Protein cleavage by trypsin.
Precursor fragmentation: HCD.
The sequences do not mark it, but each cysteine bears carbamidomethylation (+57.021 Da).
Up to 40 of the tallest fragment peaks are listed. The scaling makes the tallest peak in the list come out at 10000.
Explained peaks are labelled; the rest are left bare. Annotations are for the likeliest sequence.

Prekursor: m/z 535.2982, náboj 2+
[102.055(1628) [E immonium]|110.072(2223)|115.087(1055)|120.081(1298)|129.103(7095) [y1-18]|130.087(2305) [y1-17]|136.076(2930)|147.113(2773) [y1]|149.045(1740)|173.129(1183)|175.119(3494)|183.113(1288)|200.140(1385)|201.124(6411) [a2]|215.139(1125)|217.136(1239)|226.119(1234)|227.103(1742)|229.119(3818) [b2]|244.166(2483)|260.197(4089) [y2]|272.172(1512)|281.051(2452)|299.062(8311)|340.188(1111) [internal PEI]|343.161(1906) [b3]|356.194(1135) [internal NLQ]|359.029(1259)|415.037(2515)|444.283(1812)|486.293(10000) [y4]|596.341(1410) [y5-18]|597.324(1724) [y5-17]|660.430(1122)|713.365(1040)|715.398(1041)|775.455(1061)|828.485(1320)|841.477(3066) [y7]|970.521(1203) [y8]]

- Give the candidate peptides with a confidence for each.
  1. VENLQPEIK [99%]

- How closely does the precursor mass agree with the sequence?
  Calc. m/z 535.2980, error +0.3 ppm.

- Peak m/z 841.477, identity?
  That peak, m/z 841.477, is y7: the last 7 residues (NLQPEIK), charge 1+.